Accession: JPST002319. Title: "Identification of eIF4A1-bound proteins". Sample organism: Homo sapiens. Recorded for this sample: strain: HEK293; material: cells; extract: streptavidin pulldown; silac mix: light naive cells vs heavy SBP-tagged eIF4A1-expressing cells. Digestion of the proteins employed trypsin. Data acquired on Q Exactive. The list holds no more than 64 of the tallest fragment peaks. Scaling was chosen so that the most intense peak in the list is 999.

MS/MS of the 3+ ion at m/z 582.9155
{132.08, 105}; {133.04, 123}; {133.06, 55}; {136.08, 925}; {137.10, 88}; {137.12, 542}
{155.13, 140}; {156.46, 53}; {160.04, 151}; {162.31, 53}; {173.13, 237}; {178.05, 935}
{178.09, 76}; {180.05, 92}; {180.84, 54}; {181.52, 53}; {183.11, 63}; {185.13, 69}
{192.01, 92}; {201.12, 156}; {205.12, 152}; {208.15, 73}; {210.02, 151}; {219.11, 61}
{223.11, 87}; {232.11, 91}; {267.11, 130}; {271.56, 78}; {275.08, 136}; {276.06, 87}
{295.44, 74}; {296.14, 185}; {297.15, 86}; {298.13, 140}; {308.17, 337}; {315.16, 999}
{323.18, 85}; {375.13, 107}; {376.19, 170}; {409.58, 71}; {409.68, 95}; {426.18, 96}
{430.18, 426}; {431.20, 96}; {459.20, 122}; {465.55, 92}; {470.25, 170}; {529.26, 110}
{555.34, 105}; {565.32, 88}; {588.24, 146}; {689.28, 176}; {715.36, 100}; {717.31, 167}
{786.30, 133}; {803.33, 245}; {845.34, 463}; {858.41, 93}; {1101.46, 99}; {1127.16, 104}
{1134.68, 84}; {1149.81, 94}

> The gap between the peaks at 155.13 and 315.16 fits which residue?
For a gap of 160.03, the match is cysteine (C) with carbamidomethylation, with residue mass 160.03.

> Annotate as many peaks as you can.
155.13 → y1
315.16 → y2
430.18 → y3
529.26 → y4
689.28 → y5
803.33 → y6
459.20 → b4
588.24 → b5
845.34 → b7
137.12 → y1-H2O
297.15 → y2-H2O
298.13 → y2-NH3
786.30 → y6-NH3
223.11 → a2
296.14 → SAH internal
133.04 → imm(C(cam))
136.08 → imm(Y)

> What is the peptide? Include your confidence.
YSAHEQEVNC(+57.02)VDC(+57.02)K(+8.01)
Conf.: 0.99

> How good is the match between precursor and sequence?
That is an error of +1.0 ppm, since the calculated m/z is 582.9149.

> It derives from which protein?
F-box/WD repeat-containing protein 4 (FBXW4, P57775), residues 198 to 211.

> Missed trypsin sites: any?
No.

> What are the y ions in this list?
y1, y2, y3, y4, y5 and y6.